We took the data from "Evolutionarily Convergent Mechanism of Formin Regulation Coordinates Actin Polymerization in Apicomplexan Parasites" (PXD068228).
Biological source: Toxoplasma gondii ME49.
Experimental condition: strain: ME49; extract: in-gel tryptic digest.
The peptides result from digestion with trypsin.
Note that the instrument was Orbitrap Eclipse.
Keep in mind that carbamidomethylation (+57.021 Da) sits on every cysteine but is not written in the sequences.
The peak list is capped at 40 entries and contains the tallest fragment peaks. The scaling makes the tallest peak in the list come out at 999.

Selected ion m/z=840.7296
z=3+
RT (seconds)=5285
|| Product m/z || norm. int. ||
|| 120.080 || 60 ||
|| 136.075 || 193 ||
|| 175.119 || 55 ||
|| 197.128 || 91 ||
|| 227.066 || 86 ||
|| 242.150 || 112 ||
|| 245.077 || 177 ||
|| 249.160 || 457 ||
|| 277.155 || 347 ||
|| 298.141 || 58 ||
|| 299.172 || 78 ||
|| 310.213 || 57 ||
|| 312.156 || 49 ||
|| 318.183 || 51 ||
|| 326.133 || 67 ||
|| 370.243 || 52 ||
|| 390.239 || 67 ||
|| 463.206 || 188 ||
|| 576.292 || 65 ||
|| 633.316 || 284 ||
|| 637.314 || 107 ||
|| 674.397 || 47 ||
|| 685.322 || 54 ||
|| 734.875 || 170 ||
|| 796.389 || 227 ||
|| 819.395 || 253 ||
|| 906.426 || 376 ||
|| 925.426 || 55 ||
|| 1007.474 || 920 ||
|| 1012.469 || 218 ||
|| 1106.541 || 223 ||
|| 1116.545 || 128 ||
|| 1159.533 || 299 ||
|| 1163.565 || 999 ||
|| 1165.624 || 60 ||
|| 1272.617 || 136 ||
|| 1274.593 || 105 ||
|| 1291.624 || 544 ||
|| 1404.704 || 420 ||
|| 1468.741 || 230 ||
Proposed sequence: EDVETLSDYPVLFSEPNLHCR - good
PTMs: only the fixed ones; Elemental formula: C110H166N28O38S; Precursor error: +1.2 ppm; Explained intensity: 25%; Cleavages seen: 8 of 20; Protein match: Actin like protein ALP2a (ALP2A, A0A125YYA2); Location: 133-153; Residues the ladder does not order: E1-D2, V3-Y9, P10-V11, P16-C20
Assignments: 1159.533: y9; 1468.741: y12; 796.389: y6; 1012.469: y8; 136.075: Y immonium; 245.077: b2; 734.875: y12++; 1272.617: y10; 227.066: b2-H2O; 326.133: b3-H2O; 120.080: F immonium; 310.213: int(PVL); 175.119: y1; 925.426: y7